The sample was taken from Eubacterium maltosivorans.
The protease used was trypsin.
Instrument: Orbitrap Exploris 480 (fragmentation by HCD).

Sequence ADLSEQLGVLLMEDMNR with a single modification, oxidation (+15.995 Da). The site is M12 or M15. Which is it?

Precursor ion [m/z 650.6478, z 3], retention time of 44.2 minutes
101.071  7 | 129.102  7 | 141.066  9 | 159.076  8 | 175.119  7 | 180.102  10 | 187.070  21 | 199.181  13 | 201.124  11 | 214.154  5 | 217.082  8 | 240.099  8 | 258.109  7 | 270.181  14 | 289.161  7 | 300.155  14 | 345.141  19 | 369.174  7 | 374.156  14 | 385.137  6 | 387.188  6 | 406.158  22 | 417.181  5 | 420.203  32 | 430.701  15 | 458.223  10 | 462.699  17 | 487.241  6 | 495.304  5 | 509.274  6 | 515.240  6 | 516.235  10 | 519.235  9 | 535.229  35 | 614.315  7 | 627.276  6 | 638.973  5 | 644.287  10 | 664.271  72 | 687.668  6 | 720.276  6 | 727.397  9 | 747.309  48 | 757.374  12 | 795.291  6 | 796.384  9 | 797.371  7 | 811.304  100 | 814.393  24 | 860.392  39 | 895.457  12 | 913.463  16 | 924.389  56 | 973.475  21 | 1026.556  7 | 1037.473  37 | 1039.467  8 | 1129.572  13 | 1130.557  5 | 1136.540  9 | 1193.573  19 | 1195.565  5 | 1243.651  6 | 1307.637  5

A fit to y3 at 420.203, y4 at 535.229 and y5 at 664.271 is obtained with M12 and not with M15. M12 is the site: ADLSEQLGVLLM[Oxidation]EDMNR.

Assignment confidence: near certain
Interpreted peaks: 101.071 (immonium Q), 159.076 (a2), 175.119 (y1), 187.070 (b2), 201.124 (LS internal), 217.082 (SE internal), 240.099 (EQ-H2O internal), 258.109 (EQ internal), 270.181 (LGV internal), 289.161 (y2), 300.155 (b3), 345.141 (SEQ internal), 369.174 (b4-H2O), 374.156 (y6-CH4SO 2+), 387.188 (b4), 406.158 (y6 2+), 420.203 (y3), 430.701 (y7-CH4SO 2+), 458.223 (LSEQ internal), 462.699 (y7 2+), 487.241 (y8-CH4SO 2+), 516.235 (b5), 519.235 (y8 2+), 535.229 (y4), 644.287 (b6), 664.271 (y5), 747.309 (y6-CH4SO), 757.374 (b7), 796.384 (b8-H2O), 797.371 (b8-NH3), 811.304 (y6), 814.393 (b8), 860.392 (y7-CH4SO), 895.457 (b9-H2O), 913.463 (b9), 924.389 (y7), 973.475 (y8-CH4SO), 1026.556 (b10), 1037.473 (y8), 1129.572 (y10-CH4SO), 1136.540 (y9), 1193.573 (y10)